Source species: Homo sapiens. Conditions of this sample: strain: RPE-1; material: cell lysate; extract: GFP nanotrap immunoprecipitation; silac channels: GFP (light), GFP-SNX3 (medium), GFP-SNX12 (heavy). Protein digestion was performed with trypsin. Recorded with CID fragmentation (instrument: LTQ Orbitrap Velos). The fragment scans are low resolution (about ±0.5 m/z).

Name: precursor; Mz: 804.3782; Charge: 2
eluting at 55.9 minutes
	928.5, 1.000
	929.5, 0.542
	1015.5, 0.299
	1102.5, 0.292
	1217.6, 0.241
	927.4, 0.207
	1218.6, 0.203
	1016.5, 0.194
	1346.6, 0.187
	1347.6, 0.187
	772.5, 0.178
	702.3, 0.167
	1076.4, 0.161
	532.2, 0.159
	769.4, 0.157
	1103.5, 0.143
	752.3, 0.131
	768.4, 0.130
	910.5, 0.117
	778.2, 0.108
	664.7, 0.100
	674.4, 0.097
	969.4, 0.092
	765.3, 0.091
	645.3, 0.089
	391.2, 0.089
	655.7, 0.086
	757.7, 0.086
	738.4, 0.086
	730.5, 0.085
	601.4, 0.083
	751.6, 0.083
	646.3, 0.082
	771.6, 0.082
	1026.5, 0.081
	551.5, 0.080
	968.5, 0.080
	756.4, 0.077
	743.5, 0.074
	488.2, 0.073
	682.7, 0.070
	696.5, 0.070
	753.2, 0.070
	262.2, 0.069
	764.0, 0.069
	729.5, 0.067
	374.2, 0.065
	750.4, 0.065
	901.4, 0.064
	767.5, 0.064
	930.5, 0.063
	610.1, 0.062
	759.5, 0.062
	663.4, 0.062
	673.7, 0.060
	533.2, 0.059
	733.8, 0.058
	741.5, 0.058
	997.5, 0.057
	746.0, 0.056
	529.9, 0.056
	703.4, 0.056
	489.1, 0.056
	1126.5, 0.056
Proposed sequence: NFEDSSPETLEAHK(+4), near certain
Mods: a SILAC label on K14 | Monoisotopic mass: 1606.7413 Da | Explained intensity: 52% | Source protein: Importin-11 (IPO11, Q9UI26) | Residues whose order the peaks leave open: N1-F2, P7-E8, L10-K14
Peak annotations:
	928.5, 1.000 = y8
	929.5, 0.542 = y8 M+1
	1015.5, 0.299 = y9
	1102.5, 0.292 = y10
	1217.6, 0.241 = y11
	927.4, 0.207 = unknown
	1218.6, 0.203 = y11 M+1
	1016.5, 0.194 = y9 M+1
	1346.6, 0.187 = y12
	1347.6, 0.187 = y12 M+1
	772.5, 0.178 = unknown
	702.3, 0.167 = y6
	1076.4, 0.161 = unknown
	532.2, 0.159 = unknown
	769.4, 0.157 = unknown
	1103.5, 0.143 = y10 M+1
	752.3, 0.131 = unknown
	768.4, 0.130 = unknown
	910.5, 0.117 = y8-H2O
	778.2, 0.108 = unknown
	664.7, 0.100 = unknown
	674.4, 0.097 = unknown
	969.4, 0.092 = unknown
	765.3, 0.091 = unknown
	645.3, 0.089 = unknown
	391.2, 0.089 = b3
	655.7, 0.086 = unknown
	757.7, 0.086 = unknown
	738.4, 0.086 = y13-H2O²⁺
	730.5, 0.085 = unknown
	601.4, 0.083 = y5
	751.6, 0.083 = unknown
	646.3, 0.082 = unknown
	771.6, 0.082 = unknown
	1026.5, 0.081 = unknown
	551.5, 0.080 = unknown
	968.5, 0.080 = unknown
	756.4, 0.077 = unknown
	743.5, 0.074 = unknown
	488.2, 0.073 = unknown
	682.7, 0.070 = unknown
	696.5, 0.070 = unknown
	753.2, 0.070 = unknown
	262.2, 0.069 = b2
	764.0, 0.069 = unknown
	729.5, 0.067 = unknown
	374.2, 0.065 = b3-NH3
	750.4, 0.065 = unknown
	901.4, 0.064 = unknown
	767.5, 0.064 = unknown
	930.5, 0.063 = unknown
	610.1, 0.062 = unknown
	759.5, 0.062 = unknown
	663.4, 0.062 = unknown
	673.7, 0.060 = y12²⁺
	533.2, 0.059 = unknown
	733.8, 0.058 = unknown
	741.5, 0.058 = unknown
	997.5, 0.057 = y9-H2O
	746.0, 0.056 = unknown
	529.9, 0.056 = unknown
	703.4, 0.056 = y6 M+1
	489.1, 0.056 = unknown
	1126.5, 0.056 = unknown